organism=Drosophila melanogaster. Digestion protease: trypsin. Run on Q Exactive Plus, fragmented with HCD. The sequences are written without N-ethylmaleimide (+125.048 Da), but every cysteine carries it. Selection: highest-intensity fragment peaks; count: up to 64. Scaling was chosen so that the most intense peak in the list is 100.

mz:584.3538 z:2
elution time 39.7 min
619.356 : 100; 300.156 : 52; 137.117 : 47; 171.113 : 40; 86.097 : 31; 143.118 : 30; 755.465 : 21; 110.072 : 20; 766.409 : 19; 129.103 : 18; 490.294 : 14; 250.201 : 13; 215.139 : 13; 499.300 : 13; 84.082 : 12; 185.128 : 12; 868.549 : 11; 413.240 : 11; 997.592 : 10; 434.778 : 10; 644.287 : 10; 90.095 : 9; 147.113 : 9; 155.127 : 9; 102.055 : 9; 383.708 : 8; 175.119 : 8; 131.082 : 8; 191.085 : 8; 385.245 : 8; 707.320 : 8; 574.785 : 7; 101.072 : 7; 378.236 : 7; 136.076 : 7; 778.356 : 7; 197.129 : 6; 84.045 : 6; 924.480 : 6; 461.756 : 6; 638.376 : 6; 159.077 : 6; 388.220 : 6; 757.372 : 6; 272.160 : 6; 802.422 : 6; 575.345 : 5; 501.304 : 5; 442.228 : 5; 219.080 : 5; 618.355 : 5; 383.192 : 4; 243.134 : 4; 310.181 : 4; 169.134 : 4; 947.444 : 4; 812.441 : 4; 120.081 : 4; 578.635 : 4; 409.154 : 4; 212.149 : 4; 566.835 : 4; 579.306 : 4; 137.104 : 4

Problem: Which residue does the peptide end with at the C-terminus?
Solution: R, that is, arginine.

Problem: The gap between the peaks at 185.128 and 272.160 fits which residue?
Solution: A gap of 87.032 fits serine (S), residue mass 87.032.

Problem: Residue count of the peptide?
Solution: The peptide has 10 residues.

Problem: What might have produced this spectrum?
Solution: GIELK[+8.0142]PHISR[+10.0083] (prob. 99%)

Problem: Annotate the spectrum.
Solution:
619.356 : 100 y5; 300.156 : 52 b3; 137.117 : 47 ?; 171.113 : 40 b2; 86.097 : 31 Imm-L/I; 143.118 : 30 a2; 755.465 : 21 y6; 110.072 : 20 Imm-H; 766.409 : 19 ?; 129.103 : 18 ?; 490.294 : 14 y8-H2O^2; 250.201 : 13 internal LK[+8.0142]; 215.139 : 13 internal IE-CO; 499.300 : 13 y8^2; 84.082 : 12 ?; 185.128 : 12 y1; 868.549 : 11 y7; 413.240 : 11 b4; 997.592 : 10 y8; 434.778 : 10 y7^2; 644.287 : 10 ?; 90.095 : 9 ?; 147.113 : 9 ?; 155.127 : 9 ?; 102.055 : 9 Imm-E; 383.708 : 8 ?; 175.119 : 8 ?; 131.082 : 8 ?; 191.085 : 8 ?; 385.245 : 8 y3; 707.320 : 8 ?; 574.785 : 7 ?; 101.072 : 7 ?; 378.236 : 7 y6^2; 136.076 : 7 ?; 778.356 : 7 ?; 197.129 : 6 ?; 84.045 : 6 Imm-E-H2O; 924.480 : 6 ?; 461.756 : 6 ?; 638.376 : 6 ?; 159.077 : 6 ?; 388.220 : 6 ?; 757.372 : 6 ?; 272.160 : 6 y2; 802.422 : 6 ?; 575.345 : 5 prec-H2O^2; 501.304 : 5 ?; 442.228 : 5 ?; 219.080 : 5 ?; 618.355 : 5 ?; 383.192 : 4 ?; 243.134 : 4 internal IE; 310.181 : 4 y5^2; 169.134 : 4 ?; 947.444 : 4 ?; 812.441 : 4 ?; 120.081 : 4 ?; 578.635 : 4 ?; 409.154 : 4 ?; 212.149 : 4 ?; 566.835 : 4 ?; 579.306 : 4 ?; 137.104 : 4 ?

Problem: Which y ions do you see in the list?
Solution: y1, y2, y3, y5, y6, y7 and y8.